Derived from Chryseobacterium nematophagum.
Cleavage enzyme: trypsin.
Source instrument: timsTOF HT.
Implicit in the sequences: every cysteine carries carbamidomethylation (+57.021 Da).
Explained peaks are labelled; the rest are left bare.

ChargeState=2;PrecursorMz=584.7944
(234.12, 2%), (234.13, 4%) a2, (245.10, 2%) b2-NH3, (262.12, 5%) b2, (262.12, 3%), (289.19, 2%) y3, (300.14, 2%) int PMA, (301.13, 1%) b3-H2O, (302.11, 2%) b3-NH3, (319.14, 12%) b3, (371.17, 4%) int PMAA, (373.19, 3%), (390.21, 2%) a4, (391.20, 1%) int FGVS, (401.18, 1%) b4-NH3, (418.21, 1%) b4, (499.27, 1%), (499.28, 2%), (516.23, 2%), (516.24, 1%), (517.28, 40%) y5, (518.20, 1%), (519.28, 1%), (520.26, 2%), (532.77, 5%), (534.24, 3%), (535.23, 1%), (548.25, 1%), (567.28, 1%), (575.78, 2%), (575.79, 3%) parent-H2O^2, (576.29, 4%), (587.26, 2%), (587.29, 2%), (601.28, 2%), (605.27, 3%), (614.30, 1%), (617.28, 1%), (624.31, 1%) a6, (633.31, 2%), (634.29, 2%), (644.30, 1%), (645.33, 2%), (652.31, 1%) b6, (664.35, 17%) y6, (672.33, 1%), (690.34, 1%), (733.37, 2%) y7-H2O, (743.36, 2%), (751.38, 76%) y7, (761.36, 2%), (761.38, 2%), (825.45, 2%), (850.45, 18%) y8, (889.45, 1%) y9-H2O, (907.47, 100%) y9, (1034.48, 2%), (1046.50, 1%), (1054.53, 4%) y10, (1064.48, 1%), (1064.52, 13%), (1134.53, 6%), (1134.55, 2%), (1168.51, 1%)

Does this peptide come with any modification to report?
Negative.

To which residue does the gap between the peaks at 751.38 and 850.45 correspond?
The match is valine (V): gap 99.07, residue mass 99.07.

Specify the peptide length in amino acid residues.
The peptide is 11 residues long.

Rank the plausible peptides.
  NFGVSFPMAAK (0.99)

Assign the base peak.
m/z 907.47 = y9; the last 9 residues (GVSFPMAAK), charge 1+.

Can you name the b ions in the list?
b2, b3, b4 and b6.